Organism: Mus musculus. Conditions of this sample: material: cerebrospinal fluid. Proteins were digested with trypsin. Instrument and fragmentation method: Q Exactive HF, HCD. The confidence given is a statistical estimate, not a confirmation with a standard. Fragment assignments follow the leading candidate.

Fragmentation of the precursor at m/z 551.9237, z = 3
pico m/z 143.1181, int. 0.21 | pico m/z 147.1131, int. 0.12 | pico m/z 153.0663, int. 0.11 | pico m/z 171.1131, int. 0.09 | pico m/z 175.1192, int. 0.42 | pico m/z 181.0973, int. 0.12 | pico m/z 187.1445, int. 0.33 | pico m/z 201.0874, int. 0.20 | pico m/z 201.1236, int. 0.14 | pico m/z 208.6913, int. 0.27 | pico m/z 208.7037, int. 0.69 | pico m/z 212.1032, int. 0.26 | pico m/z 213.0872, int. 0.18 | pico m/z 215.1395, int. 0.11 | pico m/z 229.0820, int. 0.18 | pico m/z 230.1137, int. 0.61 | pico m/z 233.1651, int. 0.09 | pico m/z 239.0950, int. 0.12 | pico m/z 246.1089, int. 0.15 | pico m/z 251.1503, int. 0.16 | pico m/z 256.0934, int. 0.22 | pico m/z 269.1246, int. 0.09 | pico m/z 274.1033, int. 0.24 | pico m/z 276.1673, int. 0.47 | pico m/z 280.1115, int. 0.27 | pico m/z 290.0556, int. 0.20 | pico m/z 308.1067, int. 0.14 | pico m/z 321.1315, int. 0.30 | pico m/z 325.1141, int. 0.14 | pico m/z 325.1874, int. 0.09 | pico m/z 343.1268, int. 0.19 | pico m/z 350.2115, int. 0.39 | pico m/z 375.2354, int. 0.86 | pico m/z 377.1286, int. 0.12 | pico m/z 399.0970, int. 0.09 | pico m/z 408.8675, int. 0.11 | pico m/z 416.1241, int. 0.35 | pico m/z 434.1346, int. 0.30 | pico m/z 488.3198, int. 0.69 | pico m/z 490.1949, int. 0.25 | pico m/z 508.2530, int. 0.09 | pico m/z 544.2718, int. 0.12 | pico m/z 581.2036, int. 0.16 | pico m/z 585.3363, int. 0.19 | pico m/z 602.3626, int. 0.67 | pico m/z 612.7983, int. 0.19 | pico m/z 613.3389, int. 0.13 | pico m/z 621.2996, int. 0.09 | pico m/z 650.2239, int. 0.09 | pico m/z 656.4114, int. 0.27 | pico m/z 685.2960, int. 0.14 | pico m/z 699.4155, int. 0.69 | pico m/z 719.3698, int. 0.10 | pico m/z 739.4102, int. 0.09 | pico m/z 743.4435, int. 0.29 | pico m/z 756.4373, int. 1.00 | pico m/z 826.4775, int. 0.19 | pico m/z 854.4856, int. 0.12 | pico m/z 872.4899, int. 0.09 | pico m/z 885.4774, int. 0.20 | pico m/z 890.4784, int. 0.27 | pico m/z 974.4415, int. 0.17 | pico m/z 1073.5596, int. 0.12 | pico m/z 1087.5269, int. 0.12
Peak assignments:
175.12,y1+
201.12,VT internal
212.10,PN internal
246.11,a2+
256.09,b2-H2O+
269.12,GPN internal
274.10,b2+
276.17,y2+
280.11,C(cam)F-CO internal
308.11,C(cam)F internal
325.19,PNL internal
350.21,y6++
375.24,y3+
416.12,b3-H2O+
434.13,b3+
488.32,y4+
581.20,b4+
585.34,y5-NH3+
602.36,y5+
650.22,b5-H2O+
699.42,y6+
739.41,y7-NH3+
756.44,y7+
885.48,y8+
1073.56,y10+
Interpretation: (cam)-DTC(cam)FSTEGPNLVTR (prob. 75%)
Measured neutral mass: 1652.749 Da